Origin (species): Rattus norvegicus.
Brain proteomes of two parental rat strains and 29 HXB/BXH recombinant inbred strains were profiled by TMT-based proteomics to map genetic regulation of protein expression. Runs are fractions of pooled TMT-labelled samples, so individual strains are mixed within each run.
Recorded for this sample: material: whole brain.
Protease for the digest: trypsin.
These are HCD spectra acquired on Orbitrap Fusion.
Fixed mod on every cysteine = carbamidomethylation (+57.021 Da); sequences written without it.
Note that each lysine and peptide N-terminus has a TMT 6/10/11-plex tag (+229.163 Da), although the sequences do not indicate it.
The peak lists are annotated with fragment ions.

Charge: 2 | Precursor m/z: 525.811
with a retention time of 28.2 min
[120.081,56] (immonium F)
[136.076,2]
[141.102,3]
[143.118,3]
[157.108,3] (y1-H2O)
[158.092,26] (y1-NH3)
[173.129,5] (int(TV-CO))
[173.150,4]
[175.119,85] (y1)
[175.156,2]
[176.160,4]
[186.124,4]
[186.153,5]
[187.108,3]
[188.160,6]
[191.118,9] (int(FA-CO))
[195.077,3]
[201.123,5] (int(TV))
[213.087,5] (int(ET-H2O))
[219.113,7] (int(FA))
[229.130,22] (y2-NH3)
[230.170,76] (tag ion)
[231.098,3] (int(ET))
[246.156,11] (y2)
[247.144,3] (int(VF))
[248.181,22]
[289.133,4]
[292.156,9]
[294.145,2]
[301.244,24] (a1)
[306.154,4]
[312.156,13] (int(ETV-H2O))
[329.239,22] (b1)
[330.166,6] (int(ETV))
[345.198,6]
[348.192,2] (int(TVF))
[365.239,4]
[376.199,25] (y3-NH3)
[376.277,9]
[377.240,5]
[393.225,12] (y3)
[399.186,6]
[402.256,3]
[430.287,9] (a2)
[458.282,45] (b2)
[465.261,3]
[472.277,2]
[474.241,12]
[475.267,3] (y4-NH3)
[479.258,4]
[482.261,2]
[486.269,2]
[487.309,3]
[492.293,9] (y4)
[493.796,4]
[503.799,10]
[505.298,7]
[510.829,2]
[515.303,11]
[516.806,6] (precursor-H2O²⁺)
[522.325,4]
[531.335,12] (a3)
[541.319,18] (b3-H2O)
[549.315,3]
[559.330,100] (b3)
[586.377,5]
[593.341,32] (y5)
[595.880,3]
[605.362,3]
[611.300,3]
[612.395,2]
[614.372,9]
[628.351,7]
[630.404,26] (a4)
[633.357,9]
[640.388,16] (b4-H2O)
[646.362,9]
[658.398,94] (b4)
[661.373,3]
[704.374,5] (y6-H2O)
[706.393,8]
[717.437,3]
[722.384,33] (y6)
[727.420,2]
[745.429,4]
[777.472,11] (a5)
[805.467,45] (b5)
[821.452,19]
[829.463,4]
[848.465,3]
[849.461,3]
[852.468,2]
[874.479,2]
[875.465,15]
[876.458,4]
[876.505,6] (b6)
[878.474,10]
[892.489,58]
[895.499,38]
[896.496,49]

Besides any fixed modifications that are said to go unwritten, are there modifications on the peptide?
No.

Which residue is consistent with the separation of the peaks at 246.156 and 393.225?
gap=147.069; residue=phenylalanine (F); residue mass=147.068

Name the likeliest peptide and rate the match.
VETVFAR
Assignment confidence: near certain, 99%